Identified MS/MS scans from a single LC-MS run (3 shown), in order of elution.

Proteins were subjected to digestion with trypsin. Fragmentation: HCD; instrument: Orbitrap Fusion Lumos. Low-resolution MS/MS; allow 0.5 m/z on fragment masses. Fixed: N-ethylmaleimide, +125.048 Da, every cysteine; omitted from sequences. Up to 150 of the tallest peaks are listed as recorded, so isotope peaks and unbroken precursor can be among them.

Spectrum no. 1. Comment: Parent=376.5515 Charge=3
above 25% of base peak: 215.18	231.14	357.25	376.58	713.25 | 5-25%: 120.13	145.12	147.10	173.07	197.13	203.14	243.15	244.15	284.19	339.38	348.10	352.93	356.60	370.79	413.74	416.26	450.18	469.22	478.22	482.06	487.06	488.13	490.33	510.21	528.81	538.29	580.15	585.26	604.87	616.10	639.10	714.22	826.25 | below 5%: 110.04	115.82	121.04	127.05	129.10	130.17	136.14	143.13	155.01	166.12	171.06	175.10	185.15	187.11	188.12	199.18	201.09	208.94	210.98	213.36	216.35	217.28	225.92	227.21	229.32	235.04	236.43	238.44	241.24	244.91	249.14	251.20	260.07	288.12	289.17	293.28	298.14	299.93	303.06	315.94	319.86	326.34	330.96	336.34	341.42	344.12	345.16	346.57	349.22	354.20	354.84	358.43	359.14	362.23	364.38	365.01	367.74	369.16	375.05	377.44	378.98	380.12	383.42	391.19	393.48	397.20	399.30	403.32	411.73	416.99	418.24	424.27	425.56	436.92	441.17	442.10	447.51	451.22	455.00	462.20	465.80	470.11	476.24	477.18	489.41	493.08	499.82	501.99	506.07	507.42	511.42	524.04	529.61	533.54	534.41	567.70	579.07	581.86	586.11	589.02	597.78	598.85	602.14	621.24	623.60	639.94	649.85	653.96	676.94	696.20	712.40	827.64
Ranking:
  ATEIPEAIRK, probability 0.99
Fragment assignments: y4 = 487.06 | y4++ = 244.15 | y5 = 616.10 | y6 = 713.25 | y6++ = 357.25 | y7 = 826.25 | y7++ = 413.74 | y8++ = 478.22 | b2 = 173.07 | b7++ = 356.60 | y4-H2O or y8-H2O++ = 469.22 | y6 isotope = 714.22

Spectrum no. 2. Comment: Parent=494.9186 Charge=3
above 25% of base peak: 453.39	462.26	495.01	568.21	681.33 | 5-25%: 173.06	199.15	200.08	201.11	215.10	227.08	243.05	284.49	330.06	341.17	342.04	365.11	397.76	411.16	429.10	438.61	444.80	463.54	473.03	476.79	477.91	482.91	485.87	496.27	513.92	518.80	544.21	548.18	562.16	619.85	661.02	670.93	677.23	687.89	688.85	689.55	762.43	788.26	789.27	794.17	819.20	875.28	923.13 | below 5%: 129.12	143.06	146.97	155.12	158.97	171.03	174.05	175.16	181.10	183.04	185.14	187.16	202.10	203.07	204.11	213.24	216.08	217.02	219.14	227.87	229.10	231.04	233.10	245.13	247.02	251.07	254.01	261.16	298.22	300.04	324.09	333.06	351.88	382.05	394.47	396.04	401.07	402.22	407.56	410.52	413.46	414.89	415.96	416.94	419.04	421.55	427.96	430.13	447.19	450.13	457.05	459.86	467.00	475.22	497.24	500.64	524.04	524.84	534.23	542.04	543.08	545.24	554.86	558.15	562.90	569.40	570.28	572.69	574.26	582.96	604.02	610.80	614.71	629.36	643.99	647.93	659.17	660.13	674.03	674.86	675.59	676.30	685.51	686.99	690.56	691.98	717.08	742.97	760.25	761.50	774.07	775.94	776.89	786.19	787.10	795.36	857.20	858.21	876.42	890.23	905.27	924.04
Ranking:
  EDDSIEIINIHGK, probability 0.99
Fragment assignments: y1 = 146.97 | y2 = 204.11 | y5 = 568.21 | y6 = 681.33 | y7 = 794.17 | y7++ = 397.76 | y8++ = 462.26 | y9++ = 518.80 | y10++ = 562.16 | y11++ = 619.85 | y12++ = 677.23 | b2 = 245.13 | b4 = 447.19 | b4-H2O = 429.10 | b5-H2O = 542.04 | y3 or y6++ = 341.17 | b4-H2O isotope = 430.13 | y5 isotope = 569.40 | y7 isotope = 795.36

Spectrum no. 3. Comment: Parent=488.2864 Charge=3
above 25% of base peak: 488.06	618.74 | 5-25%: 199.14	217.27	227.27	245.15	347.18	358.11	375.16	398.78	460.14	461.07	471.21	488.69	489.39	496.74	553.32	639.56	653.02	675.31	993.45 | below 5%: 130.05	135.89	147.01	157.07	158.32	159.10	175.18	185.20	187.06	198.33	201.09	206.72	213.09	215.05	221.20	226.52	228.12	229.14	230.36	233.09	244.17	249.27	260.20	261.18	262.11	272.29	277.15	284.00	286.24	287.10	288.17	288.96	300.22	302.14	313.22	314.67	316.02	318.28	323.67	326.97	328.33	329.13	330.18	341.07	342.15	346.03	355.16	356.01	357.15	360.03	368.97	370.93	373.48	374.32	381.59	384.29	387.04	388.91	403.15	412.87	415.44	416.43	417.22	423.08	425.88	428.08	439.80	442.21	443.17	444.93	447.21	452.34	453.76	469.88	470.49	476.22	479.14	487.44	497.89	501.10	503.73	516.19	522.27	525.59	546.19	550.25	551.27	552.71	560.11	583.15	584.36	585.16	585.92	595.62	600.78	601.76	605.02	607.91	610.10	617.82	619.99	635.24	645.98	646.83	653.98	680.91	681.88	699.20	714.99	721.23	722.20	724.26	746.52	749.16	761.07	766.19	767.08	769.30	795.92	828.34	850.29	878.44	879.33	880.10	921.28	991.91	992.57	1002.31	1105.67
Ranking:
  LLMLAAEHILNPK, probability 0.99
Fragment assignments: y2 = 244.17 | y11++ = 618.74 | y12++ = 675.31 | a2 = 199.14 | y9++ or b9++ = 496.74 | y10++ or b10++ = 553.32